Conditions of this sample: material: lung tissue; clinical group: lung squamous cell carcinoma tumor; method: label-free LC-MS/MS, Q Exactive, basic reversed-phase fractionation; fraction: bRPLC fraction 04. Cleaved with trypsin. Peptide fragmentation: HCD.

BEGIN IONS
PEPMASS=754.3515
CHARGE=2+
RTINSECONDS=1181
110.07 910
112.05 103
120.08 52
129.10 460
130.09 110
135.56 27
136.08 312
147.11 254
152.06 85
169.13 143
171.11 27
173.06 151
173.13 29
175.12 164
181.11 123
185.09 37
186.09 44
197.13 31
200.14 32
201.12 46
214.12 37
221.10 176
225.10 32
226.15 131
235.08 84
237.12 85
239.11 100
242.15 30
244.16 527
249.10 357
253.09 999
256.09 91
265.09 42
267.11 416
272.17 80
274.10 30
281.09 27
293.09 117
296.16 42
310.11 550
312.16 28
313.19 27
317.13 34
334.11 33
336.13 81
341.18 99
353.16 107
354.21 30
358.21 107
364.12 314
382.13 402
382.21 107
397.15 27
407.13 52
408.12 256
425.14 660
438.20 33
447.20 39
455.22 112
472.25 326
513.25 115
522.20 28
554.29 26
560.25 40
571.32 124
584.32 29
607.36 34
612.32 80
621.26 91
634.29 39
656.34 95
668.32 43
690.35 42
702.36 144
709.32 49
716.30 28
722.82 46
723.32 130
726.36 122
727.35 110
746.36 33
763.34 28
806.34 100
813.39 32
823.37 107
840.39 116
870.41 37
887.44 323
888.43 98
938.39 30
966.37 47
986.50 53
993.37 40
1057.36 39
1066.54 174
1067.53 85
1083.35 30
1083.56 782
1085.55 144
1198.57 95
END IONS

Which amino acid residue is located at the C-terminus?
Residue: lysine (K).

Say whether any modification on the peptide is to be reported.
Affirmative: carbamylation on the N-terminus.

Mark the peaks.
253.09: internal HD
110.07: H immonium
1083.56: y10+
425.14: b3+
310.11: b2+
244.16: y2+
129.10: y1-H2O+
472.25: y4+
887.44: y8+
147.11: y1+
1066.54: y10-NH3+
173.06: b1+
702.36: y6+
169.13: internal PV-CO
226.15: y2-H2O+
571.32: y5+
513.25: internal PVGQM
455.22: y4-NH3+
130.09: y1-NH3+
382.21: internal PVGQ
358.21: y3+
806.34: b7+
341.18: y3-NH3+
1198.57: y11+
621.26: b5+
986.50: y9+
407.13: b3-H2O+
186.09: internal GQ
668.32: y12++
870.41: y8-NH3+
214.12: internal VN
317.13: internal GQM
225.10: internal HD-CO
813.39: y7-NH3+
197.13: internal PV
522.20: b4+
397.15: a3+
554.29: y5-NH3+

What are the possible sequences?
1. [Carbamyl]-EHDPVGQMVNNPK (0.99)

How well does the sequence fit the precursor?
That is an error of -0.1 ppm, since the calculated m/z is 754.3515.

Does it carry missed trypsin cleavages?
No, none.